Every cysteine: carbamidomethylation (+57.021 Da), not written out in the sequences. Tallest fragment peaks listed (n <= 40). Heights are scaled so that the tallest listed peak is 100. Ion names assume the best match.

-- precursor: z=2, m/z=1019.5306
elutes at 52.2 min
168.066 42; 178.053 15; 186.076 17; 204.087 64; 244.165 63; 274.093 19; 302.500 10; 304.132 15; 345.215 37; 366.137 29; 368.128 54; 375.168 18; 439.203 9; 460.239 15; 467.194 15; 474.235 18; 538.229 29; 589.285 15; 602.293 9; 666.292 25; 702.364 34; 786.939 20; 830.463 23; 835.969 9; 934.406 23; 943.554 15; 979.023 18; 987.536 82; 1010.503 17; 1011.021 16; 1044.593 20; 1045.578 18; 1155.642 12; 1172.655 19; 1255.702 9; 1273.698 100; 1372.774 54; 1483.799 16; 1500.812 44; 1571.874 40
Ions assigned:
244.17 y2
304.13 int. GM[Oxidation]V
345.22 y3
368.13 b3
375.17 int. GM[Oxidation]VA
439.20 a4
460.24 y4
467.19 b4
474.24 b5-CH4SO
538.23 b5
589.29 y5
602.29 b6-CH4SO
666.29 b6
702.36 y6
830.46 y7
835.97 y15^2
943.55 y8
987.54 prec-CH4SO^2
1011.02 prec-NH3^2
1044.59 y9
1155.64 y10-NH3
1172.66 y10
1255.70 y11-H2O
1273.70 y11
1372.77 y12
1483.80 y13-NH3
1500.81 y13
1571.87 y14
Call: YGM[Oxidation]VAQVTQTLKLEDTPK
Certainty: almost certain
Formula: C89H148N22O30S
Precursor error: +0.7 ppm
Intensity explained: 74%
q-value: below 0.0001
Source protein: Apolipoprotein B-100 (APOB, P04114)
Location: 276-293
Organism: Homo sapiens
Observed mass: 2037.047 Da
Residues the ladder does not order: Y1-M3, P17-K18

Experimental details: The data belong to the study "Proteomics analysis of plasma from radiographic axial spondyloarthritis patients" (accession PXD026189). The sample comes from Homo sapiens. Experimental condition: material: depleted plasma; treatment: adalimumab; clinical group: axial spondyloarthritis, non-responder. Enzymatic digestion was performed using trypsin. Spectra from Q Exactive HF.